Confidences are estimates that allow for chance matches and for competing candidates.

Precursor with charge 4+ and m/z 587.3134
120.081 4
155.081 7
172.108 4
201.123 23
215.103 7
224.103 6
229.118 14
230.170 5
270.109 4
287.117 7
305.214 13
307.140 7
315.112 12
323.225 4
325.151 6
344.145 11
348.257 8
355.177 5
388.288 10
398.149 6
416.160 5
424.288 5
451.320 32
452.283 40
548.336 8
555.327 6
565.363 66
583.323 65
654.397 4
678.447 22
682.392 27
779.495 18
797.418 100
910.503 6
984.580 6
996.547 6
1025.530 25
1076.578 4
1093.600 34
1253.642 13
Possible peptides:
* (+304.21)-FMVDIDLDPGC(+57.02)TLNK(+304.21), 0.99
Mods: a TMTpro tag on the N-terminus, carbamidomethylation on C11 and a TMTpro tag on K15 | Bonds covered: 12 of 14 | Measured neutral mass: 2345.224 Da | Order not shown by the fragments: L7-D8, G10-C11
What each peak is: 797.42 = b4 | 565.36 = y2 | 583.32 = b2 | 452.28 = b1 | 1093.60 = y7 | 451.32 = y1 | 682.39 = b3 | 1025.53 = b6 | 201.12 = int. DI-28 | 678.45 = y3 | 779.50 = y4 | 229.12 = int. DI | 1253.64 = b8 | 305.21 = intact tag | 315.11 = int. PGC(+57.02) | 344.15 = int. DID | 548.34 = y2-17 | 155.08 = int. PG | 215.10 = int. VD | 996.55 = y6 | 910.50 = b5 | 555.33 = a2 | 416.16 = int. PGC(+57.02)T | 424.29 = a1 | 120.08 = Imm-F | 1076.58 = y7-17 | 270.11 = int. DPG | 654.40 = a3

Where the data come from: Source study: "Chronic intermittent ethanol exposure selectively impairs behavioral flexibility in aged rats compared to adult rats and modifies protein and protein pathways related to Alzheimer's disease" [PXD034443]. The sample is from Rattus norvegicus. The sample was digested using trypsin. The instrument used was Q Exactive HF.